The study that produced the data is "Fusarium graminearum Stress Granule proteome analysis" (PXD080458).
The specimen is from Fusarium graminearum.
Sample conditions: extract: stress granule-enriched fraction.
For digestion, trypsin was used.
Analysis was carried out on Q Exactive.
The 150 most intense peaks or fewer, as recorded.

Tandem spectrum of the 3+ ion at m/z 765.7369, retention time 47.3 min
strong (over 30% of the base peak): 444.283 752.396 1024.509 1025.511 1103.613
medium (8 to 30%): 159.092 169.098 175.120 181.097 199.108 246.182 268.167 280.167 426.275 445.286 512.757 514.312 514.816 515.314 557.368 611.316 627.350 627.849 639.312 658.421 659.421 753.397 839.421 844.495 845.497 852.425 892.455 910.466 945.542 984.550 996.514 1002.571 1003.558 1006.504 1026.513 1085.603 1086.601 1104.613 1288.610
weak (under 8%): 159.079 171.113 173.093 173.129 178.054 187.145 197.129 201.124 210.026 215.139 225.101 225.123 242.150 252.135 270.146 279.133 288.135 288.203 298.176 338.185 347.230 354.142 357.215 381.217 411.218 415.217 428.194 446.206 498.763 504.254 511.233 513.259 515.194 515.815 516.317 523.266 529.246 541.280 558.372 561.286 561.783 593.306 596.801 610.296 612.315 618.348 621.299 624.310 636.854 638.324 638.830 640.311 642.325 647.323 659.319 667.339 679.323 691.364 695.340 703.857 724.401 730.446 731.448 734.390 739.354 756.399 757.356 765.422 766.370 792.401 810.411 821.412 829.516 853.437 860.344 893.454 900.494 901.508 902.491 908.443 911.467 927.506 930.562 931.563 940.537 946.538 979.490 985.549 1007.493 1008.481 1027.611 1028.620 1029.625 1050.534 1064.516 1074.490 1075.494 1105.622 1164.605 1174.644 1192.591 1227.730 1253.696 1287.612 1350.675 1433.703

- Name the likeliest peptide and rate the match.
  ATLESHISANPATGTWTIPTVK, 99%

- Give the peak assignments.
  444.28 -> y4, 1024.51 -> b10, 1025.51 -> b10+i, 1103.61 -> y10, 752.40 -> b7, 1104.61 -> y10+i, 445.29 -> y4+i, 844.50 -> y7, 658.42 -> y6, 910.47 -> b9, 1002.57 -> y9, 892.46 -> b9-H2O, 639.31 -> b6, 426.28 -> y4-H2O, 159.09 -> imm(W), 1085.60 -> y10-H2O, 1026.51 -> b10+2i, 839.42 -> b8, 557.37 -> y5, 169.10 -> internal-PA, 246.18 -> y2, 1086.60 -> y10-H2O+i, 753.40 -> b7+i, 845.50 -> y7+i, 659.42 -> y6+i, 512.76 -> b10^2, 1006.50 -> b10-H2O, 945.54 -> y8, 181.10 -> internal-PT-H2O, 280.17 -> internal-PTV-H2O, 199.11 -> internal-PT, 627.35 -> y12-H2O^2, 611.32 -> a6, 984.55 -> y9-H2O, 996.51 -> y19-H2O^2, 268.17 -> b3-H2O, 627.85 -> y12-H2O^2+i, 1007.49 -> b10-NH3, 621.30 -> b6-H2O, 252.14 -> internal-PAT-H2O, 911.47 -> b9+i, 513.26 -> b10^2+i, 201.12 -> internal-IS, 215.14 -> internal-TL, 270.15 -> internal-PAT, 173.09 -> b2, 561.29 -> b11^2, 1105.62 -> y10+2i, 187.15 -> internal-TL-CO, 893.45 -> b9-H2O+i, 1192.59 -> b12, 1174.64 -> y11, 171.11 -> internal-PT-CO, 347.23 -> y3, 338.19 -> internal-SHI, 946.54 -> y8+i, 640.31 -> b6+i, 159.08 -> internal-SA, 1253.70 -> y12-H2O, 1433.70 -> b15-H2O, 173.13 -> internal-IS-CO, 734.39 -> b7-H2O, 821.41 -> b8-H2O, 985.55 -> y9-H2O+i, 638.32 -> b13-H2O^2, 647.32 -> b13^2, 724.40 -> a7, 561.78 -> b11^2+i, 197.13 -> internal-TL-H2O, 1164.61 -> a12, 225.10 -> internal-SH, 558.37 -> y5+i, 298.18 -> internal-PTV, 638.83 -> b13-H2O^2+i, 596.80 -> b12^2, 288.14 -> internal-TW, 1350.68 -> b14, 411.22 -> b8-H2O^2, 612.32 -> a6+i, 354.14 -> internal-ESH, 415.22 -> b4, 446.21 -> internal-TGTW